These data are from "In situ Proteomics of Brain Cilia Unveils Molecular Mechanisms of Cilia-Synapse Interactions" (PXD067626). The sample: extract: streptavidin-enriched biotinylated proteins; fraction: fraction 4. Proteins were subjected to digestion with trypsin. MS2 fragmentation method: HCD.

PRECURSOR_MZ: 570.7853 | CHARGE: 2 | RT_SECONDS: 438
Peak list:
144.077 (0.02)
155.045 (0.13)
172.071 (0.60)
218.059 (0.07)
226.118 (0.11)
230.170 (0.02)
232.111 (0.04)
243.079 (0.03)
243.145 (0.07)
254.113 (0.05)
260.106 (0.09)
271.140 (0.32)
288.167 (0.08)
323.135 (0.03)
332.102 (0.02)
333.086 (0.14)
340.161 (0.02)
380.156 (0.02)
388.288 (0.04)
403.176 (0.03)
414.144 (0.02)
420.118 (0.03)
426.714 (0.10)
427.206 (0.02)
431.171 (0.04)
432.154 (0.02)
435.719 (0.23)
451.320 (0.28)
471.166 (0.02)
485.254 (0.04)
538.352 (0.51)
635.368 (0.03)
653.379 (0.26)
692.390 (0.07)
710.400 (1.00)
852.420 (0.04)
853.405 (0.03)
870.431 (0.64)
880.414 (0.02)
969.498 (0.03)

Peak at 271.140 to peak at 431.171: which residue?
The distance between the peaks is 160.031, which fits the residue mass of cysteine (C) with carbamidomethylation, 160.031.

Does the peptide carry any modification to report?
Yes, namely carbamidomethylation on C4 and a TMTpro tag on K8.

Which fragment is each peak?
y1 451.320
y2 538.352
y3 653.379
y4 710.400
y5 870.431
y5(2+) 435.719
y6 969.498
y6(2+) 485.254
b2 172.071
b3 271.140
b4 431.171
y3-H2O 635.368
y4-H2O 692.390
y5-H2O 852.420
y5-NH3 853.405
y5-H2O(2+) 426.714
y5-NH3(2+) 427.206
b2-NH3 155.045
b3-NH3 254.113
b4-NH3 414.144
b5-NH3 471.166
a2 144.077
a3 243.145
a4 403.176
internal-C[Carbamidomethyl]G 218.059
internal-VC[Carbamidomethyl]-CO 232.111
internal-VC[Carbamidomethyl] 260.106
internal-C[Carbamidomethyl]GD 333.086
internal-C[Carbamidomethyl]GDS 420.118
internal-VC[Carbamidomethyl]GD 432.154

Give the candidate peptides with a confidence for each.
GNVC[Carbamidomethyl]GDSK[TMTpro]
Reliability: high

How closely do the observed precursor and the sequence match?
-0.5 ppm, based on a calculated m/z of 570.7856.

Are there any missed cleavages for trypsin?
No missed cleavages.

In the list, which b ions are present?
b2, b3 and b4.